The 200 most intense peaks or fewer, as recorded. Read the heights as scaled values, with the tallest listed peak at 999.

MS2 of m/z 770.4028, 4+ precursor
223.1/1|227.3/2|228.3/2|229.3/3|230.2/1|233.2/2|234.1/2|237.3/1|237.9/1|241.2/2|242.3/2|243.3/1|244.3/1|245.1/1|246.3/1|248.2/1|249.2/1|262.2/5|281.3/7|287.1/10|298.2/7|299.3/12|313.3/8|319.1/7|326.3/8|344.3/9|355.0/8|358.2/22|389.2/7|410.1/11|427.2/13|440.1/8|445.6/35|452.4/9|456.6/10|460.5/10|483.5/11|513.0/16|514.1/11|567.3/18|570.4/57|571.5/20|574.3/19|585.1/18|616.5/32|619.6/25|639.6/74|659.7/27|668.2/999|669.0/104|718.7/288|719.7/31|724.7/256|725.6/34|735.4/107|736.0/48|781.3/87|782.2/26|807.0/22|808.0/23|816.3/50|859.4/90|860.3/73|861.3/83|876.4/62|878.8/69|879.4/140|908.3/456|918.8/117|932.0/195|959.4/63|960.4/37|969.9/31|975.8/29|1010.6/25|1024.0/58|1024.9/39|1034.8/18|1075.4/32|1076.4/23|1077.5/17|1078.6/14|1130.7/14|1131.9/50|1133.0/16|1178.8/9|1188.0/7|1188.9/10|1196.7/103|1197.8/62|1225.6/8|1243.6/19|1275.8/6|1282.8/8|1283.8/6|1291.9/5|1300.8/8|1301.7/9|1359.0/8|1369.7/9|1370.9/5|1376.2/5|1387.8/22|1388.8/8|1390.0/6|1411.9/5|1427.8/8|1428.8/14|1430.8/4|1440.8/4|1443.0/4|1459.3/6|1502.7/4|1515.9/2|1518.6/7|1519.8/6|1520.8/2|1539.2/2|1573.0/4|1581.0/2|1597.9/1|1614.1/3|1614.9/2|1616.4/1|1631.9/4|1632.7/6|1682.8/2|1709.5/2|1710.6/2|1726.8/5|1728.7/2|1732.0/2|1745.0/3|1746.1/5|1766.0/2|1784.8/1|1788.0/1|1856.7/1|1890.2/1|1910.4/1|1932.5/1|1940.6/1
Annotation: 570.4 -> y4, 619.6 -> y10++, 724.7 -> y12++ +LP, 781.3 -> y13++ +I, 861.3 -> y14++ +C[+57.0215], 918.8 -> y15++ +D, 1010.6 -> y17++ +AL, 1075.4 -> y18++ +E, 1131.9 -> y19++ +L, 908.3 -> y24+++, 932.0 -> y25+++ +A, 358.2 -> b4, 816.3 -> b16++, 668.2 -> y11++ or y17-H2O+++, 571.5 -> y4 isotope
Candidate: DGNASGTTLLEALDC[+57.0215]ILPPTRPTDK[+57.0215]PLR 40%; DGNASGTTLLEALDC[+57.0215]ILPPTRPTD[+57.0215]KPLR 25%
The doubt is over which residue is modified.

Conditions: The sample was obtained from Homo sapiens. Protease for the digest: trypsin. Acquisition instrument: LTQ Orbitrap Velos. Fragment masses are of low resolution, good to about 0.5 m/z.